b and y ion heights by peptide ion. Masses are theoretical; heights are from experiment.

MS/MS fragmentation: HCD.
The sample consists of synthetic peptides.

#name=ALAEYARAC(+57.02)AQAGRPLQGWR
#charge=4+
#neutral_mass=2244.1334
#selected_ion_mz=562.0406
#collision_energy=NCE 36
#mz;Abundance;label
175.1190;16;y1
185.1284;21;b2
256.1656;4;b3
378.7112;3;y6++
385.2082;2;b4
418.2197;1;y3
485.2725;2;y8++
520.7911;2;y9++
542.9513;2;y14+++
546.2783;2;y4
566.6304;6;y15+++
567.2947;4;b16+++
584.8203;20;y10++
620.3389;5;y11++
620.9848;34;y16+++
663.9990;33;y17+++
667.3195;2;b13++
687.6780;100;y18+++
700.3542;24;y12++
725.3727;6;y19+++
735.8728;9;y13++
756.4152;17;y6
850.4385;2;b16++
1168.6334;3;y10

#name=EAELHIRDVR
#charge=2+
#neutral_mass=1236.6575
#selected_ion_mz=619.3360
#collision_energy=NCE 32
#mz;Abundance;label
175.1190;11;y1
274.1874;100;y2
330.1296;3;b3
389.2143;2;y3
454.7749;5;y7++
554.8147;6;y9++
580.2725;3;b5
693.3566;2;b6
849.4577;2;b7
964.4847;59;b8
1063.5531;2;b9

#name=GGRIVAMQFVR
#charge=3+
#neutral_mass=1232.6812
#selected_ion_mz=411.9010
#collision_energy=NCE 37
#mz;Abundance;label
115.0502;1;b2
175.1190;70;y1
242.1555;1;b5++
271.1513;50;b3
274.1874;30;y2
277.6741;1;b6++
384.2354;24;b4
421.2558;78;y3
483.3038;43;b5
549.3143;69;y4
554.3409;100;b6
680.3549;17;y5
685.3814;16;b7
751.3920;7;y6
813.4399;2;b8

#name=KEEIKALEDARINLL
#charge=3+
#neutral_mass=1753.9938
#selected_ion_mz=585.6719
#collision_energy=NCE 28
#mz;Abundance;label
132.1019;37;y1
245.1860;15;y2
258.1448;5;b2
350.2054;5;b6++
387.1874;5;b3
406.7475;15;b7++
471.2687;5;b8++
500.2715;12;b4
528.7822;12;b9++
628.3665;22;b5
642.3513;5;b11++
684.9141;15;y12++
698.8934;5;b12++
749.4354;27;y13++
755.9149;88;b13++
812.4568;80;b14++
813.9567;78;y14++
814.4781;100;y7
943.5208;37;y8
1056.6047;15;y9
1127.6418;10;y10

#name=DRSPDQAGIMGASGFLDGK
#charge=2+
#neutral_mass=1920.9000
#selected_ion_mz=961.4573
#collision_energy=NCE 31
#mz;Abundance;label
147.1128;20;y1
204.1343;100;y2
272.1353;12;b2
319.1612;66;y3
359.1674;12;b3
432.2453;38;y4
456.2201;5;b4
470.7278;5;b9++
536.2480;6;b10++
564.7587;13;b11++
571.2471;68;b5
579.3137;17;y5
600.2773;5;b12++
636.3351;23;y6
699.3057;16;b6
723.3672;32;y7
745.8383;4;b15++
770.3428;15;b7
794.4043;9;y8
827.3642;23;b8
851.4258;37;y9
903.9438;73;y18++
940.4483;48;b9
982.4662;31;y10
1071.4888;44;b10
1095.5503;7;y11
1128.5103;18;b11
1152.5718;18;y12
1199.5474;39;b12
1223.6089;10;y13
1286.5793;23;b13
1343.6008;33;b14
1351.6675;10;y14
1466.6945;4;y15
1490.6693;29;b15
1563.7472;7;y16
1603.7533;29;b16
1718.7803;76;b17
1775.8018;6;b18

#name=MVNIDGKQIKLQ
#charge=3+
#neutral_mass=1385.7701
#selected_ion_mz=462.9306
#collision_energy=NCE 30
#mz;Abundance;label
147.0764;100;y1
231.1162;24;b2
260.1605;31;y2
345.1591;8;b3
388.2554;24;y3
407.7609;15;y7++
443.7262;4;b8++
465.2744;22;y8++
500.2682;3;b9++
501.3395;14;y4
521.8164;17;y9++
564.3157;23;b10++
578.8379;80;y10++
628.3721;41;y11++
629.3981;22;y5
757.4930;3;y6
814.5145;13;y7
929.5414;31;y8
1042.6255;3;y9

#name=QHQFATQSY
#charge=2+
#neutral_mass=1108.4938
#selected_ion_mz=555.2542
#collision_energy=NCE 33
#mz;Abundance;label
182.0812;100;y1
266.1248;26;b2
269.1132;79;y2
306.6481;5;b5++
357.1719;4;b6++
394.1833;27;b3
397.1718;2;y3
541.2518;15;b4
612.2889;28;b5
713.3365;17;b6
841.3951;10;b7
928.4272;5;b8

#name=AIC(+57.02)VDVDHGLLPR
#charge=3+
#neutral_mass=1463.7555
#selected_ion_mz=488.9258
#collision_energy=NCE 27
#mz;Abundance;label
185.1284;11;b2
272.1717;5;y2
345.1591;4;b3
346.7137;4;y6++
385.2558;3;y3
404.2272;2;y7++
453.7614;5;y8++
498.3398;2;y4
511.2749;22;y9++
555.3613;9;y5
560.8091;25;y10++
640.8244;100;y11++
692.4202;7;y6
697.3665;1;y12++
807.4471;7;y7
906.5156;2;y8
1021.5425;8;y9